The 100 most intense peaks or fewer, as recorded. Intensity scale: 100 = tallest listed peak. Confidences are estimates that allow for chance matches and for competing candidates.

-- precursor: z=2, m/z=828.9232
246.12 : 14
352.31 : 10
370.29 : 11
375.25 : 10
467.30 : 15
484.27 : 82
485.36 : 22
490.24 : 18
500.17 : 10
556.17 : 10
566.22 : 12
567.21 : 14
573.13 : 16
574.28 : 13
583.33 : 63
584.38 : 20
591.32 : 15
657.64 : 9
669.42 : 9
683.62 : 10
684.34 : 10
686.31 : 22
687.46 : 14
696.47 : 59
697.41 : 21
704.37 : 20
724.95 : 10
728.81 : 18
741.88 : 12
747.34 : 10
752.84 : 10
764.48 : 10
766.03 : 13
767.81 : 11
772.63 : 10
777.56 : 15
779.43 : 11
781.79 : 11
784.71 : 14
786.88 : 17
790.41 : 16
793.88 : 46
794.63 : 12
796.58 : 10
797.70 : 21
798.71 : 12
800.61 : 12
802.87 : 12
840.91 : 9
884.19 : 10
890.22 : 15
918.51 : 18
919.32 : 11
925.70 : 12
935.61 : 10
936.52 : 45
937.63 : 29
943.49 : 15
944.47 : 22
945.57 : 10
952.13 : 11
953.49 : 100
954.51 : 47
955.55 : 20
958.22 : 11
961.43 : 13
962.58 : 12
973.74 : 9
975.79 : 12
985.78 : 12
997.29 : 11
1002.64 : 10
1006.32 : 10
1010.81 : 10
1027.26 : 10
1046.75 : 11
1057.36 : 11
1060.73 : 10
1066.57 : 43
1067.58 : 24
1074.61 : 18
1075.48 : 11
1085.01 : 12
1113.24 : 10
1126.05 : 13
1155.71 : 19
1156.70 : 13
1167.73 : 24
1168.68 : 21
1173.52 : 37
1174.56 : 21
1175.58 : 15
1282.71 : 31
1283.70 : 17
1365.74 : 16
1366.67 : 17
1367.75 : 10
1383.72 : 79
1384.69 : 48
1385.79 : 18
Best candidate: C[Carbamidomethyl]ITDTLQELVNQSK[Label:13C(6)15N(2)]
Certainty: very high
Also possible: none found
Modified residues: carbamidomethylation on C1 and a heavy SILAC label on K14
Formula: C62[13C]6H117N17[15N]2O26S
Precursor mass error: +2.3 ppm
Share of listed intensity explained: 55%
Backbone bonds with an ion: 9 of 13
Species: Homo sapiens
Residues whose order the peaks leave open: C1-I2, Q7-E8, Q12-K14
Annotation: y3 +QSK[Label:13C(6)15N(2)] at 370.29, y4 +N at 484.27, y5 +V at 583.33, y6 +L at 696.47, y8 +QE at 953.49, y9 +L at 1066.57, y10 +T at 1167.73, y11 +D at 1282.71, y12 +T at 1383.72, b3 +C[Carbamidomethyl]IT at 375.25, b4 +D at 490.24, b5 +T at 591.32, b6 +L at 704.37, b8 +QE at 961.43, b9 +L at 1074.61, b10 +V at 1173.52, y8-NH3 at 936.52, y12-H2O at 1365.74, y12-NH3 at 1366.67, b6-H2O at 686.31, b8-H2O at 943.49, a2 at 246.12, y4 13C at 485.36, y5 13C at 584.38, y6 13C at 697.41, y8-NH3 13C at 937.63, y8 13C at 954.51, y9 13C at 1067.58, b9 13C at 1075.48, y10 13C at 1168.68, b10 13C at 1174.56, y11 13C at 1283.70, y12-NH3 13C at 1367.75, y12 13C at 1384.69

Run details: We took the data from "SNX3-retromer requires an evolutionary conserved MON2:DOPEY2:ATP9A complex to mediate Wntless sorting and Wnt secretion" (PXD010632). Sample organism: Homo sapiens. Recorded for this sample: strain: RPE-1; material: cell lysate; extract: GFP nanotrap immunoprecipitation; silac channels: GFP (light), GFP-SNX3 (medium), GFP-SNX12 (heavy). Peptides were produced with trypsin as the protease. How were the spectra acquired? On LTQ Orbitrap Velos, using CID. Fragment m/z values are accurate only to about 0.5.